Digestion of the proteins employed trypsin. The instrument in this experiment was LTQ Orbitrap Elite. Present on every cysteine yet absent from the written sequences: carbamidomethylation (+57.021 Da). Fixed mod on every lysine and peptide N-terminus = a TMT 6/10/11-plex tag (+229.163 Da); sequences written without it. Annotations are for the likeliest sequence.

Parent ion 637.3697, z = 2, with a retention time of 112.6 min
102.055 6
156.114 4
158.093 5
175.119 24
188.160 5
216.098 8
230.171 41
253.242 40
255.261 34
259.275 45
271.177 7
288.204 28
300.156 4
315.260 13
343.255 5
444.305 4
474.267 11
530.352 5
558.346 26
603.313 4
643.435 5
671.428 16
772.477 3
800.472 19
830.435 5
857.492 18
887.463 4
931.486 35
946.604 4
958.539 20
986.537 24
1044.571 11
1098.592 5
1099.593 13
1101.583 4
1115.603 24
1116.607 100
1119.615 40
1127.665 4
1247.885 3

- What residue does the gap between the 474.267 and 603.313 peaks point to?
  The distance between the peaks is 129.046, which fits the residue mass of glutamate (E), 129.043.

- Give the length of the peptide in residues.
  Peptide length = 9 residues.

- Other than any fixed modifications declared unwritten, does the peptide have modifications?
  No, none.

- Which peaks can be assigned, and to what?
  175.119 y1 +R, 288.204 y2 +I, 474.267 y4 +GE, 603.313 y5 +E, 830.435 y7 +NL, 931.486 y8 +T, 343.255 b1 +I, 444.305 b2 +T, 558.346 b3 +N, 671.428 b4 +L, 800.472 b5 +E, 857.492 b6 +G, 986.537 b7 +E, 158.093 y1-NH3, 271.177 y2-NH3, 315.260 a1, 530.352 a3, 643.435 a4, 772.477 a5, 958.539 a7, 300.156 int LEG, 102.055 imm(E), 230.171 intact tag

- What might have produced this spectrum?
  ITNLEGEIR (99%)

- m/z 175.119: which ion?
  The ion at m/z 175.119 is y1, corresponding to the last residue (R), charge 1+.

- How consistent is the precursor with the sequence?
  The error is +0.6 ppm relative to the theoretical m/z of 637.3693.

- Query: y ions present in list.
  y1, y2, y4, y5, y7 and y8.

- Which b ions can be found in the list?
  b1, b2, b3, b4, b5, b6 and b7.